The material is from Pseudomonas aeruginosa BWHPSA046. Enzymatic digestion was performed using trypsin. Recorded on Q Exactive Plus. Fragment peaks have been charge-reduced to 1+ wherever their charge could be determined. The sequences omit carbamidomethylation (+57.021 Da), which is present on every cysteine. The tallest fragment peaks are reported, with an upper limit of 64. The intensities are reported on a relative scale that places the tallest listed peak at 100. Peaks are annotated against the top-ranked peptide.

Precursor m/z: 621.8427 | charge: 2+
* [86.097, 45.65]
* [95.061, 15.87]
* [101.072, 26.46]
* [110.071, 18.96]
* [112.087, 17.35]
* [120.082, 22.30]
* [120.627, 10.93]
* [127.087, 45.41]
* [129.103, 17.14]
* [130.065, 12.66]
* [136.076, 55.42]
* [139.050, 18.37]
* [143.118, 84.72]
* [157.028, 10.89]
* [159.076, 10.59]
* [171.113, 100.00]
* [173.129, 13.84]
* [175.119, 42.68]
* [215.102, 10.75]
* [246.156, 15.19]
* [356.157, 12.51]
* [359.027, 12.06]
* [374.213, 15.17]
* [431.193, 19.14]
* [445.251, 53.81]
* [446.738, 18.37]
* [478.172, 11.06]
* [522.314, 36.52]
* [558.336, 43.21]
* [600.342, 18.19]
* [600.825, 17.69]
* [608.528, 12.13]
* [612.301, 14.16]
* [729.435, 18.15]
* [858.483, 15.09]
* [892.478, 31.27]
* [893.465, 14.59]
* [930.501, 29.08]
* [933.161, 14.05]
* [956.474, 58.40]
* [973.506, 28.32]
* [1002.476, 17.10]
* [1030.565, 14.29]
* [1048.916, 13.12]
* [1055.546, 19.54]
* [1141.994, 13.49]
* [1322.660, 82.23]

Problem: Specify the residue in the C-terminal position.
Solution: R, that is, arginine.

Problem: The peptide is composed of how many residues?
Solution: The peptide is 11 residues long.

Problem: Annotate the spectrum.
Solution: 175.12 = y1 | 246.16 = y2 | 374.21 = y3 | 445.25 = y4 | 558.34 = y5 | 729.44 = y6 | 858.48 = y7 | 973.51 = y8 | 171.11 = b2 | 956.47 = y8-NH3 | 1055.55 = y9-NH3 | 143.12 = a2 | 215.10 = internal-VD | 86.10 = imm(L/I) | 101.07 = imm(Q) | 112.09 = imm(R-NH3)

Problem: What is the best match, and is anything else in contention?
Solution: {"AVVDEK(+43.01)IAQAR": "90%"}

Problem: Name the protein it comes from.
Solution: Corrinoid adenosyltransferase (cobO, Q9I472), residues 20 to 30.